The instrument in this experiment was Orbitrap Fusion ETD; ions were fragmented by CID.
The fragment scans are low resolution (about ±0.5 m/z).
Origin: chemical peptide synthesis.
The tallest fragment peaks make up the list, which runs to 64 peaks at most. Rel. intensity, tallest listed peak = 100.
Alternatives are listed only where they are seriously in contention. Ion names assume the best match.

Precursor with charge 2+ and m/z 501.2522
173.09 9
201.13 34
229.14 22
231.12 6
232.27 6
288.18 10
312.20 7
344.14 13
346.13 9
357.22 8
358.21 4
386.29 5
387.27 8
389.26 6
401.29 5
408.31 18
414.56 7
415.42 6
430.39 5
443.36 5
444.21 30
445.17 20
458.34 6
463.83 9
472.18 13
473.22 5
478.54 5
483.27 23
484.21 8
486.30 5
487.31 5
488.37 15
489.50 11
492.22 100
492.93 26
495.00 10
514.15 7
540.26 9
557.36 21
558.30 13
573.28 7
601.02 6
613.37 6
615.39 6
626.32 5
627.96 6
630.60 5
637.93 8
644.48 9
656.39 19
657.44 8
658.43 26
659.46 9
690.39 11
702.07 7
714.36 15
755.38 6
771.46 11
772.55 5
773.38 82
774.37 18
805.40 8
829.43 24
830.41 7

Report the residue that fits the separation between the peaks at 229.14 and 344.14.
The gap amounts to 115.00; the matching residue is aspartate (D) at residue mass 115.03.

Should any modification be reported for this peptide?
The answer is no.

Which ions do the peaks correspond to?
y2 +PG (173.09); y3 +D (288.18); y4 +R (444.21); y5 +L (557.36); y6 +T (658.43); y7 +D (773.38); y7²⁺ (387.27); b2 +DI (229.14); b3 +D (344.14); b6 +TLR (714.36); b7 +D (829.43); b8²⁺ +P (463.83); y7-H2O (755.38); a2 (201.13); b5-H2O or y5-NH3 (540.26); precursor-H2O²⁺ (492.22); y6 iso1 (659.46); y7 iso1 (774.37); b7 iso1 (830.41)

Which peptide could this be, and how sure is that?
DIDTLRDPG
Estimated confidence: 0.99
Lower-ranked matches: none found

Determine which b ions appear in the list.
b2, b3, b6, b7 and b8.

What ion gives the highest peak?
You are looking at precursor-H2O²⁺ at m/z 492.22, which corresponds to the whole peptide after loss of water.

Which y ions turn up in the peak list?
y2, y3, y4, y5, y6 and y7.